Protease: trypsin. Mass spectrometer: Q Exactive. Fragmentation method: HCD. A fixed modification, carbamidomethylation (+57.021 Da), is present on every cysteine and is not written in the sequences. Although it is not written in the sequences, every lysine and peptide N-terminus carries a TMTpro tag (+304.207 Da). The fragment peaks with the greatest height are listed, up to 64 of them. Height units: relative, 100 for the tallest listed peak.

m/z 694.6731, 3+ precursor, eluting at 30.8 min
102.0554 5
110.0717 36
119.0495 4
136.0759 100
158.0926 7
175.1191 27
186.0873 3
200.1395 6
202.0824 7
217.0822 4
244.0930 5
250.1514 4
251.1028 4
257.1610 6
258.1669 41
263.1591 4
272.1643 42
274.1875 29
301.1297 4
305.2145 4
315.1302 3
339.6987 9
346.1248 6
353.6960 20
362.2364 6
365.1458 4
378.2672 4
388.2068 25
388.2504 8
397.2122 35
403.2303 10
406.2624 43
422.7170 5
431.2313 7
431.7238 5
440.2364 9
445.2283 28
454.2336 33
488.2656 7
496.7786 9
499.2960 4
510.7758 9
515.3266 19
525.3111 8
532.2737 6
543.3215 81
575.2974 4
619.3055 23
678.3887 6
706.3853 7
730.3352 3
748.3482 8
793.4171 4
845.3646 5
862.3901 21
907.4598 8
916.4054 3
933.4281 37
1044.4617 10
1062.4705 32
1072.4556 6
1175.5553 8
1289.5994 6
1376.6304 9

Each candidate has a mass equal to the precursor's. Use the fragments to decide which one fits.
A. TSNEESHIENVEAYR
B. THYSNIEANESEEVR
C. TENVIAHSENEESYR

Answer: B (THYSNIEANESEEVR).

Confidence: 0.99
Matched peaks: 175.12: y1+; 274.19: y2+; 403.23: y3+; 532.27: y4+; 619.31: y5+; 748.35: y6+; 862.39: y7+; 933.43: y8+; 1062.47: y9+; 1175.56: y10+; 1289.60: y11+; 1376.63: y12+; 406.26: b1+; 543.32: b2+; 272.16: b2++; 706.39: b3+; 353.70: b3++; 793.42: b4+; 397.21: b4++; 907.46: b5+; 454.23: b5++; 510.78: b6++; 575.30: b7++; 158.09: y1-NH3+; 257.16: y2-NH3+; 730.34: y6-H2O+; 845.36: y7-NH3+; 916.41: y8-NH3+; 1044.46: y9-H2O+; 525.31: b2-H2O+; 263.16: b2-H2O++; 388.21: b4-H2O++; 445.23: b5-H2O++; 378.27: a1+; 515.33: a2+; 678.39: a3+; 186.09: int AN; 202.08: int SN; 217.08: int ES; 244.09: int NE; 251.10: int YS; 301.13: int HY; 315.13: int EAN; 346.12: int ESE; 365.15: int YSN; 102.06: imm E; 110.07: imm H; 136.08: imm Y; 305.21: tag ion